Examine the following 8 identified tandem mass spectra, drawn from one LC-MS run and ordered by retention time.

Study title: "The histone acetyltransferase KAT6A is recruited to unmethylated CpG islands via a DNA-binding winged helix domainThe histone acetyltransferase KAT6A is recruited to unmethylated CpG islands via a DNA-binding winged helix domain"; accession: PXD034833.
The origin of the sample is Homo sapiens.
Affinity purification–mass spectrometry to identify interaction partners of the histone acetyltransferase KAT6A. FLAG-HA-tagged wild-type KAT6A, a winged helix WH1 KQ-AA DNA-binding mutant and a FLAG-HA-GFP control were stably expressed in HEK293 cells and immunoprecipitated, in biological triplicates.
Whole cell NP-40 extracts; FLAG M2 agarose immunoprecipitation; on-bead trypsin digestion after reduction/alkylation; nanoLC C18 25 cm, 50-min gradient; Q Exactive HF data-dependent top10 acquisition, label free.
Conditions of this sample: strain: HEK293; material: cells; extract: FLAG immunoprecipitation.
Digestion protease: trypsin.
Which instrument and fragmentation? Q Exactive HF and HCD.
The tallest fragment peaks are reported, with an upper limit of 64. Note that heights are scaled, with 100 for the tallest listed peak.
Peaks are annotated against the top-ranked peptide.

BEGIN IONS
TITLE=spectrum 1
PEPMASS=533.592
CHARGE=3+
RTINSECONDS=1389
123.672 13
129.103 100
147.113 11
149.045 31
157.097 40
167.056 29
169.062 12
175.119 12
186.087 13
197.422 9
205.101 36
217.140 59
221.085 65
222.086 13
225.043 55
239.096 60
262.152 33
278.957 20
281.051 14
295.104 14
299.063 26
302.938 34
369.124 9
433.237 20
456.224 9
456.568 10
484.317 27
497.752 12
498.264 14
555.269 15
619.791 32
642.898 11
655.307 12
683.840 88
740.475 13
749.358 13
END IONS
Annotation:
175.119	y1
205.101	a2
433.237	y6^2
497.752	y7^2
555.269	y8^2
619.791	y9^2
683.840	y10^2
749.358	y11^2
Potential peptides:
1. TMKEDEKRYNER (0.99)
Modifications: none; Formula: C65H107N21O24S; Monoisotopic mass: 1597.7519 Da; Cleavages seen: 7 of 11; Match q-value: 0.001; From protein: Apoptosis-inducing factor 1, mitochondrial (AIFM1, O95831); Taxon: Homo sapiens

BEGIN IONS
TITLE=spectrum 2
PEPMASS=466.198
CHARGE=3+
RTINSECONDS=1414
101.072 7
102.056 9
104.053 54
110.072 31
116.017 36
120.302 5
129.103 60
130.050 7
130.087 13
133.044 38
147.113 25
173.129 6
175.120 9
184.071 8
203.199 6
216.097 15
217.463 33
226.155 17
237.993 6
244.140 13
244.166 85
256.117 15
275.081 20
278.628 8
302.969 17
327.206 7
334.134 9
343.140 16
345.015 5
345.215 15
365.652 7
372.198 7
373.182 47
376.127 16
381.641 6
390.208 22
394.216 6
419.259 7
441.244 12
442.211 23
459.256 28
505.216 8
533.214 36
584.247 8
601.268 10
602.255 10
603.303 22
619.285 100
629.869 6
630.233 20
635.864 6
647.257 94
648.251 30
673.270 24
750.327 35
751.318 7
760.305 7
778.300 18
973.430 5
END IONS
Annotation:
102.056	immonium E
104.053	immonium M
129.103	y1-H2O
130.087	y1-NH3
133.044	immonium C(cam)
147.113	y1
216.097	int(NT)
226.155	y2-H2O
244.140	b2
244.166	y2
275.081	int(C[+57.0215]N)
327.206	y3-H2O
345.215	y3
373.182	b3
376.127	int(C[+57.0215]NT)
441.244	y4-H2O
459.256	y4
505.216	a4
533.214	b4
602.255	y5-NH3
619.285	y5
630.233	b5-NH3
647.257	b5
750.327	y6
778.300	b6
Potential peptides:
1. RSEC[+57.0215]NMC[+57.0215]NTPK (0.99)
Modifications: carbamidomethylation on C4 and carbamidomethylation on C7; Formula: C52H89N19O20S3; Monoisotopic mass: 1395.5693 Da; Cleavages seen: 9 of 10; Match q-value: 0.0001; From protein: Zinc finger Ran-binding domain-containing protein 2 (ZRANB2, O95218); Taxon: Homo sapiens

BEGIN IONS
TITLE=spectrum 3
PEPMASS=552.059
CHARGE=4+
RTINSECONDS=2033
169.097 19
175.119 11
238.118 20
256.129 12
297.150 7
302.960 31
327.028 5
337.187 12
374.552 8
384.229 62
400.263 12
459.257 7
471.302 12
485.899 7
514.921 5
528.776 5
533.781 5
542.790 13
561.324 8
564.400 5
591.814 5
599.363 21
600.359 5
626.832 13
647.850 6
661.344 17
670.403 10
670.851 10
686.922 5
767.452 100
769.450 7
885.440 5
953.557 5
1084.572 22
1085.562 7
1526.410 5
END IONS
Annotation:
169.097	int(AP)
175.119	y1
238.118	int(PAS-H2O)
256.129	int(PAS)
374.552	y11^3
384.229	y7^2
400.263	y3
471.302	y4
533.781	b11-H2O^2
542.790	b11^2
561.324	y11^2
599.363	y5
626.832	b13^2
661.344	b14-H2O^2
670.403	y6
767.452	y7
953.557	y9
1084.572	b11
Potential peptides:
1. AKDQTKAQAAAPASVPAQAPKR (0.90)
Modifications: none; Formula: C94H161N31O30; Monoisotopic mass: 2204.2026 Da; Cleavages seen: 8 of 21; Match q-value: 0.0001; From protein: Large ribosomal subunit protein eL29 (RPL29, P47914); Taxon: Homo sapiens

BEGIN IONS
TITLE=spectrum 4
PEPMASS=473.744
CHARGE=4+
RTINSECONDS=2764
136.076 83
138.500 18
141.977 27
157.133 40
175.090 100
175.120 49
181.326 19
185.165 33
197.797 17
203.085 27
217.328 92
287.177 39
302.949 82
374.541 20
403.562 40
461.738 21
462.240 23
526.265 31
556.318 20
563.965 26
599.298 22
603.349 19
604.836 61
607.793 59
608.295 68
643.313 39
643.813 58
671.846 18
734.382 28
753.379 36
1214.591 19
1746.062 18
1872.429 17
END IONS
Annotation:
136.076	immonium Y
175.090	a2
175.120	y1
203.085	b2
563.965	y14^3
599.298	y10-NH3^2
603.349	y5
607.793	y10^2
608.295	y10^2 iso1
671.846	y11^2
734.382	y6
753.379	y12^2
1214.591	y10
Potential peptides:
1. AMAIYKQSQHMTEVVR (0.90)
Modifications: none; Formula: C81H134N24O24S2; Monoisotopic mass: 1890.9444 Da; Cleavages seen: 7 of 15; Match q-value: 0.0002; From protein: Cellular tumor antigen p53 (TP53, P04637); Taxon: Homo sapiens

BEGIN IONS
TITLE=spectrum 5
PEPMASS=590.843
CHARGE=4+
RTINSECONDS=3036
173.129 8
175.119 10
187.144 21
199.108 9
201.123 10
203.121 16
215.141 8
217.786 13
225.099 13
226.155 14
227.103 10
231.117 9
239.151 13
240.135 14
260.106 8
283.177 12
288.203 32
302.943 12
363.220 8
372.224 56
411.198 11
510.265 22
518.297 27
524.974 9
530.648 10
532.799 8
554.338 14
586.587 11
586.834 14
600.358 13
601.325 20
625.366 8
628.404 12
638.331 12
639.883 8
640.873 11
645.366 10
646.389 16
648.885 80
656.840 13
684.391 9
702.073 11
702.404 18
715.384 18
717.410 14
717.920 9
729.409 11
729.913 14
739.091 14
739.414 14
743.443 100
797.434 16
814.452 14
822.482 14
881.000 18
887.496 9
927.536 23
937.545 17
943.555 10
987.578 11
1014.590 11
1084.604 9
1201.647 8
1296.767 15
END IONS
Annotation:
173.129	int(TV-CO)
175.119	y1
201.123	int(TV)
203.121	int(MV-CO)
226.155	int(PK)
231.117	int(MV)
239.151	b2-H2O
240.135	b2-NH3
260.106	int(QM)
283.177	int(PGK)
288.203	y2
363.220	y6-H2O^2
372.224	y6^2
518.297	y4
532.799	b9^2
586.587	precursor-NH3^4
586.834	precursor-NH3^4 iso1
600.358	b5
601.325	b11-NH3^2
625.366	y17^3
639.883	y12-H2O^2
646.389	y5
648.885	y12^2
702.073	y19^3
702.404	y19^3 iso1
715.384	b6
717.410	y13^2
729.409	b20^3
743.443	y6
797.434	b7-NH3
814.452	b7
881.000	y16^2
927.536	b8
937.545	y17^2
943.555	y8
1014.590	y9
1084.604	b20-H2O^2
1201.647	b11-NH3
1296.767	y12
Potential peptides:
1. KQMVIDVLHPGKATVPKTEIR (0.99)
Modifications: none; Formula: C105H182N30O29S; Monoisotopic mass: 2359.3410 Da; Cleavages seen: 14 of 20; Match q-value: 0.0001; From protein: Small ribosomal subunit protein eS24 (RPS24, P62847); Taxon: Homo sapiens
Probable co-eluting peptide: SHSVVQQPESPVYVGHPVSVVK (4+, m/z 590.57): b2 225.099, b4 411.198, b5 510.265, y6 628.404, y8 822.482

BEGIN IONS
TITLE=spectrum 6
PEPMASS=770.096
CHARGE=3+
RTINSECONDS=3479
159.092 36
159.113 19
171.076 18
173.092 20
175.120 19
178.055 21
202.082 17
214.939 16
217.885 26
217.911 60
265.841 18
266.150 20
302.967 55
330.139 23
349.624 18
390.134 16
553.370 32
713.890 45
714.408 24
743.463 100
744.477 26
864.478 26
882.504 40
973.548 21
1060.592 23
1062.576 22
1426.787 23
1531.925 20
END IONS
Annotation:
202.082	b2
266.150	int(PPA)
330.139	b3
553.370	int(PIKTL)
713.890	y14^2
743.463	y7
864.478	b8-H2O
882.504	b8
973.548	y9
1060.592	y10
1426.787	y14
Potential peptides:
1. NSQPIKTLPPATSTEPSVILSK (0.90)
Modifications: none; Formula: C102H174N26O34; Monoisotopic mass: 2307.2686 Da; Cleavages seen: 6 of 21; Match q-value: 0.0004; From protein: Protein LYRIC (MTDH, Q86UE4); Taxon: Homo sapiens

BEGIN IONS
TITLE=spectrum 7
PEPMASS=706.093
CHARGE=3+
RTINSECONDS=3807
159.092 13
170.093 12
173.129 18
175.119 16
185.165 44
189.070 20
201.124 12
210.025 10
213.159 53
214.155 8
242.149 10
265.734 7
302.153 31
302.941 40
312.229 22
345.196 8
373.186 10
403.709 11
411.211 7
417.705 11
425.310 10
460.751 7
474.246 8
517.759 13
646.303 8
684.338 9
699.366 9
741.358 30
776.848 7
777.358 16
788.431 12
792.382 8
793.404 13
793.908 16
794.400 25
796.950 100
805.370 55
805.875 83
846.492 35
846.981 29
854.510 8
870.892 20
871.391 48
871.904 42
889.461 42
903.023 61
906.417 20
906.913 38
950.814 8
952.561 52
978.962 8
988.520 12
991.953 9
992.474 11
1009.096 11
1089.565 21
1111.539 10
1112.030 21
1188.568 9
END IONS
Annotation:
175.119	y1
185.165	a2
213.159	b2
312.229	b3
425.310	b4
788.431	y14-NH3^2
796.950	y14^2
846.492	y15^2
903.023	y16^2
952.561	y17^2
1009.096	y18^2
Potential peptides:
1. VLVLVPTRELGIQVHSVTR (0.90)
Modifications: none; Formula: C95H166N28O26; Monoisotopic mass: 2115.2528 Da; Cleavages seen: 6 of 18; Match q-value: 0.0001; From protein: Probable ATP-dependent RNA helicase DDX27 (DDX27, Q96GQ7); Taxon: Homo sapiens

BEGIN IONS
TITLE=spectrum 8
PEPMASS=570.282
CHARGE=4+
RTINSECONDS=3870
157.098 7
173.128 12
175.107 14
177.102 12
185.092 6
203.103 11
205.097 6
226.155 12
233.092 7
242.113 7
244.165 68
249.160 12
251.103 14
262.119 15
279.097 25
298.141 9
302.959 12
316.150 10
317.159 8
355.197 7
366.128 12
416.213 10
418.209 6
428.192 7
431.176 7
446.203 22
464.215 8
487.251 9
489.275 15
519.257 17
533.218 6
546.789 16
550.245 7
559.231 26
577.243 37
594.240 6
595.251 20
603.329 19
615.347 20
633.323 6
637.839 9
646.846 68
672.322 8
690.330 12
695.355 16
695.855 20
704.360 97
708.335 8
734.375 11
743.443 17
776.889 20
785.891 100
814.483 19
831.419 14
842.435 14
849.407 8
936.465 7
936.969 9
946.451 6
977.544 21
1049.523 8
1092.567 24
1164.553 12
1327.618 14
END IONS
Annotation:
175.107	a2
177.102	int(GF-CO)
185.092	b2-H2O
203.103	b2
205.097	int(GF)
226.155	y2-H2O
242.113	b3-H2O
244.165	y2
251.103	int(YD-CO)
262.119	int(GFG)
279.097	int(YD)
298.141	int(DSL-H2O)
316.150	int(DSL)
355.197	y3-H2O
366.128	int(YDS)
431.176	int(DSLD)
446.203	b5-H2O
464.215	b5
487.251	y4
489.275	y8^2
546.789	y9^2
577.243	b6-H2O
595.251	b6
603.329	y10^2
615.347	y5
637.839	y11-H2O^2
646.846	y11^2
690.330	b7-H2O
695.355	y12-H2O^2
695.855	y12-H2O^2 iso1
704.360	y12^2
708.335	b7
743.443	y6
776.889	y13-H2O^2
785.891	y13^2
814.483	y7
842.435	y14^2
936.465	y16^2
936.969	y16^2 iso1
977.544	y8
1092.567	y9
Potential peptides:
1. TTGFGMIYDSLDYAKKNEPK (0.99)
Modifications: none; Formula: C102H156N24O33S; Monoisotopic mass: 2277.0987 Da; Cleavages seen: 15 of 19; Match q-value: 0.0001; From protein: Small ribosomal subunit protein eS24 (RPS24, P62847); Taxon: Homo sapiens